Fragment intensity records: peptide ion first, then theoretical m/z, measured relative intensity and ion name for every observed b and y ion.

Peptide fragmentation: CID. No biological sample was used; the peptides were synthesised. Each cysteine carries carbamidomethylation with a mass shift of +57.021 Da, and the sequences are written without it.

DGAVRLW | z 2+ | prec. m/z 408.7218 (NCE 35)
644.3879;15% y5|612.3464;19% b6|573.3508;100% y4|499.2623;8% b5|474.2823;80% y3|
351.2083;3% y6^2|343.1612;28% b4|322.6976;9% y5^2|318.1812;10% y2|287.1790;3% y4^2|
244.0928;53% b3|205.0972;15% y1|173.0557;24% b2

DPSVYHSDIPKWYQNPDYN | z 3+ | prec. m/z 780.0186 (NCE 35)
1324.5957;1% y10|1103.4974;48% b18^2|1099.4480;4% y8|1063.4844;2% y17^2|1021.9658;96% b17^2|
1014.4527;37% b9|970.4341;5% y15^2|964.4523;7% b16^2|915.9259;100% b15^2|913.3687;3% y7|
901.3687;3% b8|858.9045;20% b14^2|794.8752;9% b13^2|786.3417;1% b7|750.3053;4% y6|
719.3435;1% y11^2|713.3435;3% b12^2|662.8015;8% y10^2|622.2467;12% y5|620.3038;5% b11^2|
556.2563;2% b10^2|508.2038;29% y4|296.1241;4% y2

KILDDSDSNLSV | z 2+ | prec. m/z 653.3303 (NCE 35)
1188.5742;4% b11|1101.5422;64% b10|1064.4742;3% y10|988.4582;14% b9|951.3901;7% y9|
874.4153;3% b8|836.3632;2% y8|787.3832;3% b7|721.3363;3% y7|672.3563;3% b6|
634.3043;3% y6|594.7908;100% b11^2|585.3243;26% b5|551.2748;34% b10^2|519.2773;2% y5|
494.7327;3% b9^2|470.2973;5% b4|432.2453;1% y4|355.2704;6% b3|318.2024;2% y3|
242.1863;1% b2|205.1183;14% y2

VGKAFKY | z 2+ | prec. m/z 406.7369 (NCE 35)
713.3981;57% y6|656.3766;19% y5|631.3926;94% b6|528.2817;78% y4|503.2976;49% b5|
457.2445;25% y3|357.2027;100% y6^2|356.2292;33% b4|328.6920;86% y5^2|316.2000;50% b6^2|
310.1761;21% y2|285.1921;19% b3|182.0812;79% y1|157.0972;9% b2

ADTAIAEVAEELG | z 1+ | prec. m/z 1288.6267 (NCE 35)
1213.5947;100% b12|1100.5106;67% b11|1001.5150;2% y10|971.4680;13% b10|842.4254;8% b9|
771.3883;11% b8|672.3199;2% b7

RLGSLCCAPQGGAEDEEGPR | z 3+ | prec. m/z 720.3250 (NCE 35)
1241.5393;20% y12|1144.4866;5% y11|1143.5398;5% b10|1016.4279;25% y10|959.4065;14% y9|
945.3912;2% y18^2|944.4016;5% b18^2|918.4284;56% b8|916.8806;5% y17^2|915.8909;12% b17^2|
902.3850;9% y8|851.3696;6% b16^2|847.3913;6% b7|831.3479;17% y7|816.8225;5% y15^2|
786.8483;6% b15^2|736.8072;3% y14^2|729.3348;2% b14^2|702.3053;14% y6|687.3607;7% b6|
664.8135;21% b13^2|656.7918;9% y13^2|629.2950;12% b12^2|621.2733;100% y12^2|600.7842;18% b11^2|
587.2784;6% y5|572.2735;18% b10^2|527.3300;5% b5|508.2442;7% b9^2|459.7178;11% b8^2|
458.2358;4% y4|451.6961;2% y8^2|424.1993;2% b7^2|414.2459;6% b4|329.1932;6% y3|
272.1717;1% y2

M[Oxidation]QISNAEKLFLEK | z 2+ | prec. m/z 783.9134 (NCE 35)
1420.7141;13% b12|1291.7256;43% y11|1178.6416;100% y10|1091.6095;17% y9|1031.5190;17% b9|
977.5666;17% y8|906.5295;17% y7|790.3400;4% b7|777.4869;13% y6|710.3958;30% y12^2|
661.2974;13% b6|649.3920;30% y5|646.3394;13% b11^2|590.2603;13% b5|546.3084;4% y9^2|
536.3079;30% y4|516.2631;9% b9^2|453.7684;9% y7^2|389.2395;48% y3|276.1554;17% y2

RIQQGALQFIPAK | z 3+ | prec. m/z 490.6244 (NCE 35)
816.4978;12% y7|767.4523;12% b7|703.4138;37% y6|662.3802;12% b12^2|654.3682;37% b6|
626.8617;5% b11^2|583.3311;12% b5|578.3353;54% b10^2|575.3552;41% y5|536.8111;2% y10^2|
526.3096;2% b4|521.7933;51% b9^2|472.7818;100% y9^2|448.2591;41% b8^2|444.2711;10% y8^2|
428.2867;22% y4|408.7525;32% y7^2|398.2510;7% b3|384.2298;51% b7^2|352.2105;15% y6^2|
327.6877;29% b6^2|315.2027;34% y3|292.1692;10% b5^2|263.6584;5% b4^2|199.6292;2% b3^2|
147.1128;5% y1

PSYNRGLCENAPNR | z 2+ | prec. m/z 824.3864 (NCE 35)
1473.6539;24% b13|1262.5582;47% b11|1191.5211;26% b10|1077.4781;61% b9|1030.4735;100% y9|
973.4520;13% y8|948.4356;3% b8|860.3679;26% y7|788.4050;21% b7|775.8600;11% y13^2|
737.3306;5% b13^2|732.3441;13% y12^2|700.3373;13% y6|680.3091;5% b12^2|675.3209;5% b6|
650.8124;3% y11^2|631.7828;3% b11^2|618.2994;29% b5|593.7909;11% y10^2|571.2947;82% y5|
539.2427;3% b9^2|462.1983;5% b4|457.2518;24% y4|386.2146;26% y3

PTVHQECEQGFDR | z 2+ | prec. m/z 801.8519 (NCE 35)
1428.5848;20% b12|1404.5961;4% y11|1313.5579;5% b11|1305.5277;26% y10|1168.4688;60% y9|
1166.4895;4% b10|1109.4680;10% b9|1040.4102;53% y8|981.4095;13% b8|911.3676;33% y7|
852.3669;4% b7|753.3255;15% y12^2|751.3369;8% y6|702.8017;38% y11^2|692.3362;13% b6|
657.2826;1% b11^2|653.2675;100% y10^2|622.2944;17% y5|584.7380;2% y9^2|583.7484;2% b10^2|
563.2936;12% b5|555.2377;1% b9^2|494.2358;17% y4|437.2143;5% y3|435.2350;10% b4|
298.1761;2% b3|290.1459;4% y2